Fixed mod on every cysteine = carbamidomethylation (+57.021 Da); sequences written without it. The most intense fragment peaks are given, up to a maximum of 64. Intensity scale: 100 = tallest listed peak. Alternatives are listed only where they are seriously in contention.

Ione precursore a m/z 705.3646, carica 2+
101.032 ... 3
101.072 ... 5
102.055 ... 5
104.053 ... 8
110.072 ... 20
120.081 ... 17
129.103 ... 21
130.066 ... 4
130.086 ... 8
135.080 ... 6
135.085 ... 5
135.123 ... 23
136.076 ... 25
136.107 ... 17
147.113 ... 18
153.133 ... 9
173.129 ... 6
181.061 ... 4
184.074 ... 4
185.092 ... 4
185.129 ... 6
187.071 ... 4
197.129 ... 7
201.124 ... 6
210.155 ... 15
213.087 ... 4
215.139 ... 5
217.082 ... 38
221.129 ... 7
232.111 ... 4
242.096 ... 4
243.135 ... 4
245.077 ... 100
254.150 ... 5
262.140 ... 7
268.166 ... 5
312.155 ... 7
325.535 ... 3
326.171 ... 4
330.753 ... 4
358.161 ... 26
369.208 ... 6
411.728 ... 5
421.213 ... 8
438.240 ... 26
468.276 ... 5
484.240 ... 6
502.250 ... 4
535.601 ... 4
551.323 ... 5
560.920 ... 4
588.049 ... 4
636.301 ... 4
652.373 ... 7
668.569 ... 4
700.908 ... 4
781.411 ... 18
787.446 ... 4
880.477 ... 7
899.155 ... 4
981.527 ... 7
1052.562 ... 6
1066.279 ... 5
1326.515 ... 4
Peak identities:
102.055 → Imm-E
135.123 → y1-H2O
136.107 → y1-NH3
153.133 → y1
173.129 → internal TV-CO
185.129 → internal IA
197.129 → internal TI-H2O
201.124 → internal TV
210.155 → y2
215.139 → internal TI
217.082 → a2
243.135 → internal EI
245.077 → b2
358.161 → b3
421.213 → y4-NH3
438.240 → y4
551.323 → y5
652.373 → y6
781.411 → y7
880.477 → y8
981.527 → y9
1052.562 → y10
Suggested sequence: DEIATVETINNGK[+6.0201]
Estimated probability: 99%
Next best: none in contention
Molecular formula: C52[13C]6H98N16O24
Calculated mass: 1408.7141 Da
Precursor error: +0.4 ppm
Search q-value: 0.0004
Protein match: 4-trimethylaminobutyraldehyde dehydrogenase (Aldh9a1, Q9JLJ2)
Observed mass: 1408.715 Da
Residues the ladder does not order: D1-E2

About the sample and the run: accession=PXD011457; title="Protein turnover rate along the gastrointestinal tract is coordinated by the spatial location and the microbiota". Sample: Mus musculus. Recorded for this sample: treatment: germ-free. Digest: trypsin. Tandem mass spectra were obtained by HCD.